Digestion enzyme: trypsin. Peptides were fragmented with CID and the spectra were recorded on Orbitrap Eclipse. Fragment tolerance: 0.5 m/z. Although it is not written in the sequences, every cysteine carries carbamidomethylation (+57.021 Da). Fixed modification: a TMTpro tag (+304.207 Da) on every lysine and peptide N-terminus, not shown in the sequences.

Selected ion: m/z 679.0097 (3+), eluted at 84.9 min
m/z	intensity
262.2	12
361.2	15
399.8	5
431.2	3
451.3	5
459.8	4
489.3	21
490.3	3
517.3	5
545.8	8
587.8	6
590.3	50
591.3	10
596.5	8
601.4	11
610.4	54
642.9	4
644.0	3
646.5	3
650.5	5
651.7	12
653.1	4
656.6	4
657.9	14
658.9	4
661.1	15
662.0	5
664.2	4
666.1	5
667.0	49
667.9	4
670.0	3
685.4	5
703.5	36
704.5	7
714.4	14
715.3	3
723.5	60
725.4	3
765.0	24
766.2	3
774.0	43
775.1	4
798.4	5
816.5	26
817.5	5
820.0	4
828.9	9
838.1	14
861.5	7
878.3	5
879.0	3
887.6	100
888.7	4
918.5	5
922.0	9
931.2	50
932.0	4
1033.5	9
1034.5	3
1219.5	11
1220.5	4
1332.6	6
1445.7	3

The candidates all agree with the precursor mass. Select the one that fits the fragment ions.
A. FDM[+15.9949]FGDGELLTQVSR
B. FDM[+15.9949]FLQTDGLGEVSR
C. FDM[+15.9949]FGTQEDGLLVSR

Which one? A, FDM[+15.9949]FGDGELLTQVSR. Matching b and y ions: 15 for A, 7 for B and 9 for C.

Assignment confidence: almost certain
Fragment assignments: 262.2 y2 | 361.2 y3 | 399.8 y7-H2O^2 | 489.3 y4 | 490.3 y4 isotope | 545.8 b7^2 | 587.8 y11^2 | 590.3 y5 | 591.3 y5 isotope | 601.4 b8-H2O^2 | 610.4 b8^2 | 657.9 b9-H2O^2 | 661.1 y12^2 | 667.0 b9^2 | 685.4 y6-H2O | 703.5 y6 | 704.5 y6 isotope | 714.4 b3 | 715.3 b3 isotope | 723.5 b10^2 | 765.0 b11-H2O^2 | 774.0 b11^2 | 816.5 y7 | 817.5 y7 isotope | 828.9 b12-H2O^2 | 838.1 b12^2 | 861.5 b4 | 887.6 b13^2 | 918.5 b5 | 922.0 b14-H2O^2 | 931.2 b14^2 | 1033.5 b6 | 1034.5 b6 isotope | 1219.5 b8 | 1220.5 b8 isotope | 1332.6 b9 | 1445.7 b10